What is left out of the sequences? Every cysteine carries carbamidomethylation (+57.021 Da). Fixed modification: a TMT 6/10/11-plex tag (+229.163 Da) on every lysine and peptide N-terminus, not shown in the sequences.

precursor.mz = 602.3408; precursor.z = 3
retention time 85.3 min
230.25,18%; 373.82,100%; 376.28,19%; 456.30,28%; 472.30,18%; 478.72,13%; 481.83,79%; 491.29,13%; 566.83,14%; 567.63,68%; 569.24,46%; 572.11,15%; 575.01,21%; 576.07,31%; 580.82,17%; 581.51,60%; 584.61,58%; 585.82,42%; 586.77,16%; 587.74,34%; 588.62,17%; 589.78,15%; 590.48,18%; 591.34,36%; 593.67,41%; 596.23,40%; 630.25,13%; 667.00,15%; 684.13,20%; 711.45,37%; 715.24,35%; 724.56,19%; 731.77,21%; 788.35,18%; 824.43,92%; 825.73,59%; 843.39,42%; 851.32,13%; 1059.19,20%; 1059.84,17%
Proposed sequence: IEELESEVRDK - 98%
Chemical formula: C72[13C]8H135N17[15N]2O27 | Theoretical neutral mass: 1803.9984 Da | Precursor error: +1.2 ppm | Intensity explained: 29% | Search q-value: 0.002 | Protein's organism: Mus musculus | Order not shown by the fragments: E3-E5, S6-E7, V8-R9
Fragment ions: y4^2+ at 373.82 | y6^2+ at 481.83 | b5 at 843.39 | precursor-H2O^3+ at 596.23 | b10^2+ at 715.24 | y10^2+ at 731.77 | y1 at 376.28 | b2 at 472.30 | y2 at 491.29 | y3-NH3 at 630.25

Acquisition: Species sampled: Mus musculus. The study asks how loss of sacsin, the protein mutated in the inherited cerebellar ataxia ARSACS, causes cellular deficits. Sacsin knockout and wild type human SH-SY5Y cells and mouse primary cortical neurons were profiled by proteome, phosphoproteome, kinome and surfaceome analyses. The single run here is a TMT-multiplexed primary neuron proteome search result that combines both genotypes. Enzymatic digestion was performed using trypsin. These are CID spectra. MS2 resolution: low (0.5 m/z tolerance).